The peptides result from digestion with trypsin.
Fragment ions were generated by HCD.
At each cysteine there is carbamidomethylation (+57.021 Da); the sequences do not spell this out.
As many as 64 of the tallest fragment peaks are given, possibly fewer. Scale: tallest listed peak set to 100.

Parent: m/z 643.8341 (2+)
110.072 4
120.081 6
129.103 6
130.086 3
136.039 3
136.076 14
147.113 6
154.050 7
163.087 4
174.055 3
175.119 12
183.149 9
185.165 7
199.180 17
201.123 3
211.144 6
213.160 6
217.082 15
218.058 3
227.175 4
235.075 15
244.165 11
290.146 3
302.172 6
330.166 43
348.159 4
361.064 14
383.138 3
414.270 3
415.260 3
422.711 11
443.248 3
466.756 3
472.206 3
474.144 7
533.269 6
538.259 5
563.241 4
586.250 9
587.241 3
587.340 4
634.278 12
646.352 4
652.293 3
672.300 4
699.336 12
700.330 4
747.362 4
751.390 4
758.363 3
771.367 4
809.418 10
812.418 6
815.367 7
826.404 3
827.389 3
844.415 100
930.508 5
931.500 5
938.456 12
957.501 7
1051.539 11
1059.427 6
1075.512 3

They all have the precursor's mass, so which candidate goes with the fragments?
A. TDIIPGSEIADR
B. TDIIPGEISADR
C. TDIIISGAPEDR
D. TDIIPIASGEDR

Answer: D (TDIIPIASGEDR).

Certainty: 99%
Identified fragments:
- 844.415: y8
- 330.166: b3
- 199.180: internal-II-CO
- 217.082: b2
- 634.278: y6
- 175.119: y1
- 422.711: y8^2+
- 183.149: internal-IP-CO
- 957.501: y9
- 211.144: internal-IP
- 302.172: a3
- 747.362: y7
- 563.241: y5
- 227.175: internal-II
- 443.248: b4
- 826.404: y8-H2O
- 290.146: y2
- 827.389: y8-NH3